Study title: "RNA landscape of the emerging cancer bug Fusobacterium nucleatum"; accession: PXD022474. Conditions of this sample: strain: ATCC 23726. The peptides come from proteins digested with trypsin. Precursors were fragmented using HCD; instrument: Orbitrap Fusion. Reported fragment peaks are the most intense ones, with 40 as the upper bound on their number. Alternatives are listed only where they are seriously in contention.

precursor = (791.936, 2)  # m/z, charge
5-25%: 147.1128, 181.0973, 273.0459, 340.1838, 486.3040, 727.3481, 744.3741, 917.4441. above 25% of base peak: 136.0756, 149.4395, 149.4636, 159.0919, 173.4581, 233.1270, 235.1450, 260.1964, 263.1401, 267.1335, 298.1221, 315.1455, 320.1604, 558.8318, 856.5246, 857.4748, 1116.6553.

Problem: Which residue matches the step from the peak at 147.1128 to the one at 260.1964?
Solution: Observed difference: 113.0836. Matching residue: leucine or isoleucine (L/I). Residue mass: 113.0841.

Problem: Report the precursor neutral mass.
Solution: Multiplying (m/z − 1.00728) by 2 gives a neutral mass of 1581.857 Da.

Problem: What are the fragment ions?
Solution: a2 = 235.15; b3 = 320.16; y9 = 1116.66; imm. Y = 136.08; b2 = 263.14; y7 = 856.52; y9(2+) = 558.83; y2 = 260.20; PYLQNQ internal = 744.37; b6 = 727.35; y1 = 147.11

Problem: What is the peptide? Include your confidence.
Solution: VYGFPYLQNQLIK (99%)

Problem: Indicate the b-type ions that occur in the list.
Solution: b2, b3 and b6.